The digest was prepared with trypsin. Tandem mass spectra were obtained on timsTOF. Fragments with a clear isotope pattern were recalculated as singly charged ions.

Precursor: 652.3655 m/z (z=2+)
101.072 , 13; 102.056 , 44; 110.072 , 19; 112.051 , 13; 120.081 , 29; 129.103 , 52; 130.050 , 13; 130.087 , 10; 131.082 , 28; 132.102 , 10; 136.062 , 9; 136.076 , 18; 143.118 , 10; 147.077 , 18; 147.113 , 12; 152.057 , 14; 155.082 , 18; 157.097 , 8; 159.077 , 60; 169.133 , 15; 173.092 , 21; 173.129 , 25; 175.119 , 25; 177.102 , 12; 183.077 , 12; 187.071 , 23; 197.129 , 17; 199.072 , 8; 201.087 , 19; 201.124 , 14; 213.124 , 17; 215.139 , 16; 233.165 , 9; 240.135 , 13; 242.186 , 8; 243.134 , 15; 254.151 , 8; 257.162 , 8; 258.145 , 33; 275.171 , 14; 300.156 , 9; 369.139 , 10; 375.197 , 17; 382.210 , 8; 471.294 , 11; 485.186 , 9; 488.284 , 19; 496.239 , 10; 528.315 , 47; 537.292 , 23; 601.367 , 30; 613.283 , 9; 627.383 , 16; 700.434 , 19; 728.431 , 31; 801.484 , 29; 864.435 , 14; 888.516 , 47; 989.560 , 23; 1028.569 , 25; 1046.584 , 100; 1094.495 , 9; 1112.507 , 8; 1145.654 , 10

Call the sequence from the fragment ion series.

The precursor at m/z 652.3655, charge 2+, has a neutral mass of 1302.716 Da.

y ions: C-terminus first, starting mass water plus a proton (19.018):
y1 175.119: +156.101 = R
y3 375.197: +200.078 = a gap that could be A + E
y4 488.284: +113.087 = L/I
y5 601.367: +113.083 = L/I
y6 700.434: +99.067 = V
y7 801.484: +101.050 = T
y8 888.516: +87.032 = S
y9 989.560: +101.044 = T
y10 1046.584: +57.024 = G
y11 1145.654: +99.070 = V
End of the y ladder to MH+: 158.07 = a gap that could be A + S, or G + T

Starting from a proton (1.007), the b series reads from the N-terminus:
b2 159.077: +158.070 = a gap that could be A + S, or G + T
b3 258.145: +99.068 = V

The steps fix <158.070>VGTSTVLL<200.078>R, where a mass stands for residues that they leave open. I and L are not distinguished.

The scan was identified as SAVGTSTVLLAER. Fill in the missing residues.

158.070 = SA (calculated 158.069)
200.078 = AE (calculated 200.080)
Calculated mass 1302.714 Da; observed 1302.716 Da.

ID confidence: high
Annotated peaks: 102.06 -> imm E | 131.08 -> a2+ | 159.08 -> b2+ | 175.12 -> y1+ | 240.14 -> b3-H2O+ | 258.15 -> b3+ | 375.20 -> y3+ | 488.28 -> y4+ | 601.37 -> y5+ | 700.43 -> y6+ | 801.48 -> y7+ | 888.52 -> y8+ | 989.56 -> y9+ | 1028.57 -> y10-H2O+ | 1046.58 -> y10+ | 1145.65 -> y11+